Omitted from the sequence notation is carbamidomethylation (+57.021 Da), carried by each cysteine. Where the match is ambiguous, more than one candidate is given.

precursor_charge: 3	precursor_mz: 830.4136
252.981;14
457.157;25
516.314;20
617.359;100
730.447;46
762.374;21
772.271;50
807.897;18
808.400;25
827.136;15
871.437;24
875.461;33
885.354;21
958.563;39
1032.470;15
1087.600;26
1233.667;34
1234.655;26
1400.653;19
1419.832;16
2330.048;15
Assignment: EVGFTVELPDDEAEDLITEVLR (prob. 0.90)
PTMs: none
Mass error: -1.2 ppm
Intensity explained: 59%
Bond coverage: 7 of 21
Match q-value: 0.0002
Protein: ABC1 domain protein (MXAN_0725, Q1DED0)
Neutral mass: 2488.219 Da
Residues whose order the peaks leave open: E1-E7, P9-A13, D15-L16, E19-R22
Labelled peaks: 457.157 -> internal PDDE; 516.314 -> y4; 617.359 -> y5; 730.447 -> y6; 762.374 -> b7; 807.897 -> y14++; 808.400 -> y14++ 13C; 875.461 -> b8; 958.563 -> y8; 1087.600 -> y9

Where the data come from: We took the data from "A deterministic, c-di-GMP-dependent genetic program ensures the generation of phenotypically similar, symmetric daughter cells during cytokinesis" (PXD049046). Material from Myxococcus xanthus was analysed. The study asks how the diguanylate cyclase DmxA is recruited to the cell division site in Myxococcus xanthus and how its cytokinesis-timed c-di-GMP burst yields phenotypically similar daughter cells. Proximity labelling with miniTurbo-tagged baits (DmxA, FtsK) versus an sfGFP-miniTurbo control was used in cephalexin-treated cells to find divisome partners. Recorded for this sample: material: cells; treatment: biotin 100 µM and cephalexin 35 µg/ml; time: 4 h; medium: 1% CTT liquid medium; extract: streptavidin enrichment of biotinylated proteins, on-bead tryptic digest. Proteins were subjected to digestion with trypsin. Instrument = Orbitrap Exploris 480; fragmentation = HCD.